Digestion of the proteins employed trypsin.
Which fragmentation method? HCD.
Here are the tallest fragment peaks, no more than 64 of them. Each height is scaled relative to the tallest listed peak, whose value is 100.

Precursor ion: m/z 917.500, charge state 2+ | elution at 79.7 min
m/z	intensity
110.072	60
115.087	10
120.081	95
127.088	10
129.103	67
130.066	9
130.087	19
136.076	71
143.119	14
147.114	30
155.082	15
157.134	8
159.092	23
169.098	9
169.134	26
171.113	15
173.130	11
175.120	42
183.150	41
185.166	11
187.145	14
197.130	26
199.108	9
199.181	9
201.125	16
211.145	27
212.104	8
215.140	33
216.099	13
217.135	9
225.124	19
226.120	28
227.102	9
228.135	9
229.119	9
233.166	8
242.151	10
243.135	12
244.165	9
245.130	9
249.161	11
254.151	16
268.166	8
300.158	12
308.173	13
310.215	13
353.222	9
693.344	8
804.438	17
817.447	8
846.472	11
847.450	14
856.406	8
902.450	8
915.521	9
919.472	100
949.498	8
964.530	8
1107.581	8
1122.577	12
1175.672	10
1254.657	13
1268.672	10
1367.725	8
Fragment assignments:
175.120  y1 +R
846.472  y8
1107.581  y10 +NF
1254.657  y11 +F
1367.725  y12 +L
155.082  b2 +GP
226.120  b3 +A
127.088  a2
120.081  Imm-F
Best hit: GPAIQLFNFAEAISISR
How sure: 0.90
Alternative assignments: n/a
PTMs: none
Share of listed intensity explained: 19%
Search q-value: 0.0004
Observed mass: 1832.985 Da
Residues whose order the peaks leave open: G1-P2, I4-Q5, N8-F9, A10-S16